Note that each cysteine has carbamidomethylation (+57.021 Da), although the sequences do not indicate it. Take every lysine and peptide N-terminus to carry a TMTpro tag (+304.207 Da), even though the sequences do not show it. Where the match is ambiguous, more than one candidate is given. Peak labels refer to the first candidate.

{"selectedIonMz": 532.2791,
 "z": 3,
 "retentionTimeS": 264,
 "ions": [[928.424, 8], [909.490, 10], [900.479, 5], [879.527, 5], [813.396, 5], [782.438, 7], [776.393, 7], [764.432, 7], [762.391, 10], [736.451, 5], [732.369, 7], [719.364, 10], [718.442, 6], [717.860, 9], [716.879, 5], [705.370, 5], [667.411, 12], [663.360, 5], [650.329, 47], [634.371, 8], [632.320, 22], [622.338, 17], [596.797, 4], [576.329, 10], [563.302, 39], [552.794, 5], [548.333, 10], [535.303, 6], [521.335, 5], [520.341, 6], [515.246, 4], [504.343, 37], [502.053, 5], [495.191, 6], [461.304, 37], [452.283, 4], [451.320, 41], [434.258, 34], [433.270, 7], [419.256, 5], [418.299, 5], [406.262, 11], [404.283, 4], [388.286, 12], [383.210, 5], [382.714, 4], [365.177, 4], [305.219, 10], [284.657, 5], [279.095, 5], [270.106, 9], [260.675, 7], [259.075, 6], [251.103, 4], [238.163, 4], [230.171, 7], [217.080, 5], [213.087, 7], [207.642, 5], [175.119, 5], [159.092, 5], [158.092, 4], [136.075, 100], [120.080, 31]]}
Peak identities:
ion	m/z
immonium F	120.080
immonium Y	136.075
int. ES	217.080
int. SY	251.103
y2++	260.675
y4-H2O++	382.714
y4-NH3++	383.210
a1	406.262
b1	434.258
y1	451.320
int. YDFS(-h2o)	495.191
y2	520.341
a2	535.303
b2	563.302
a3	622.338
b3-H2O	632.320
b3	650.329
y3	667.411
y4-H2O	764.432
y4	782.438
b4	813.396
b5	928.424
ID: EESYDFS(-h2o)K (prob. 90%)
Modified residues: dehydration on S7
Calculated mass: 1593.8172 Da
Error: -1.1 ppm
Intensity explained: 56%
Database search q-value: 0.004
From protein: Tight junction protein 2 (TJP2, Q9UDY2)
Organism: Homo sapiens
Observed mass: 1593.815 Da
Order not fixed by the main ion series: none

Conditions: The sample was obtained from Homo sapiens. Experimental condition: run type: fraction series; material: spinal cord tissue; extract: high-pH reversed-phase peptide fraction; fraction: 54. Digestion enzyme: trypsin. Mass spectrometer: Orbitrap Astral. Fragmentation method: HCD.